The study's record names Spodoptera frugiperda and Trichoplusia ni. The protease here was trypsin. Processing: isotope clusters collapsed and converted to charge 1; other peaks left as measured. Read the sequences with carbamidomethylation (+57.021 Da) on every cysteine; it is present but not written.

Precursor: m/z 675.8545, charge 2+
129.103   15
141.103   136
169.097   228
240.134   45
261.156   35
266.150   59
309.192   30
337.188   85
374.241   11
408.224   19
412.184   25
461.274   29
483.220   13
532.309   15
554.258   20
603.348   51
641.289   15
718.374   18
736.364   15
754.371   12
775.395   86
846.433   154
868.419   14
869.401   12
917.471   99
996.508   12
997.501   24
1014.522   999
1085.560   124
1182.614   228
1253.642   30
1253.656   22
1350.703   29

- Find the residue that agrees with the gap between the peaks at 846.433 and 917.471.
  With a residue mass of 71.037, alanine (A) matches the gap of 71.038.

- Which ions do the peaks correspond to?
  y2 261.156 | y3 374.241 | y4 461.274 | y5 532.309 | y6 603.348 | y7 718.374 | y8 775.395 | y9 846.433 | y10 917.471 | y11 1014.522 | y12 1085.560 | y13 1182.614 | y14 1253.642 | b2 169.097 | b3 266.150 | b4 337.188 | y1-H2O 129.103 | y11-H2O 996.508 | y11-NH3 997.501 | a2 141.103 | a4 309.192 | precursor 1350.703 | internal APA 240.134 | internal PAPAA 408.224 | internal PAAGD 412.184 | internal PAAGDA 483.220

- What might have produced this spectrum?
  #1 PAPAPAAGDAASLNK (prob. 99%)

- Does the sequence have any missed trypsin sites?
  There are none.

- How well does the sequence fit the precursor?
  Referenced to the computed m/z of 675.8542, the error is +0.4 ppm.

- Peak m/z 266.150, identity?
  The ion b3 gives the peak at m/z 266.150; it corresponds to the first 3 residues (PAP), charge 1+.

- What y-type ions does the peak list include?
  y2, y3, y4, y5, y6, y7, y8, y9, y10, y11, y12, y13 and y14.